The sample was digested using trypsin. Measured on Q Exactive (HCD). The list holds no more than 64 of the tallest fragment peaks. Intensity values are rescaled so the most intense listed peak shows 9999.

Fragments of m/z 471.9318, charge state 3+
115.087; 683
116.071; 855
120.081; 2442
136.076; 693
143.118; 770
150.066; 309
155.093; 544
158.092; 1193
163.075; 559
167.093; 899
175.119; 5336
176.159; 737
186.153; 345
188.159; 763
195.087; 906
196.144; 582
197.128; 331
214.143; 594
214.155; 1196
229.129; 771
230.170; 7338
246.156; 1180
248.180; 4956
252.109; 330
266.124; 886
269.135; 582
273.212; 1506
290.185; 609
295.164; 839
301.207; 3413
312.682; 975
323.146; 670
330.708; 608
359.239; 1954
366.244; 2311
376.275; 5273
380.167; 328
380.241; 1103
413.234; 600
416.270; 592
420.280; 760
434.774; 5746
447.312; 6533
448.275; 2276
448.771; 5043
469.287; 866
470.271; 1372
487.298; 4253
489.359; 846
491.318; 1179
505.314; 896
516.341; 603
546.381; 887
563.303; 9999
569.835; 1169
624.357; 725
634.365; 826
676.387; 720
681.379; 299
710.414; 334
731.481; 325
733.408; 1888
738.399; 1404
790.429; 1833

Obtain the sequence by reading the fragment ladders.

The precursor, m/z 471.9318 with charge state 3+, has neutral mass 1412.774 Da.

Beginning at water plus a proton (19.018), read the y ions from the C-terminus:
y1 175.119: +156.101 = R
y2 246.156: +71.037 = A
y3 359.239: +113.083 = L/I
y4 487.298: +128.059 = Q
y5 624.357: +137.059 = H
y6 681.379: +57.022 = G
y7 738.399: +57.020 = G
Subtract the last y ion from the whole peptide (MH+): 675.38 = residues left unassigned

b ladder, read from the N-terminal end, beginning with a proton (1.007):
b1 301.207: +300.200 = A with the terminal +229.16
b2 448.275: +147.068 = F
b3 563.303: +115.028 = D
b4 676.387: +113.084 = L/I
b5 733.408: +57.021 = G
b6 790.429: +57.021 = G

Answer: the peptide is (+229.16)-AFDLGGHQIAR, with calculated mass 1412.773 Da. Caveat: nothing in these steps tells L from I.

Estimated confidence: confident
Peak identities: 563.303 [b3], 230.170 [cleaved tag], 175.119 [y1], 487.298 [y4], 301.207 [b1], 120.081 [imm F], 448.275 [b2], 359.239 [y3], 733.408 [b5], 790.429 [b6], 273.212 [a1], 738.399 [y7], 470.271 [y4-17], 158.092 [y1-17], 246.156 [y2], 312.682 [y5(2+)], 195.087 [internal-GH], 167.093 [internal-GH-28], 266.124 [internal-HQ], 469.287 [y4-18], 229.129 [y2-17], 420.280 [a2], 624.357 [y5], 676.387 [b4], 323.146 [internal-GHQ], 252.109 [internal-GGH], 380.167 [internal-GGHQ], 681.379 [y6]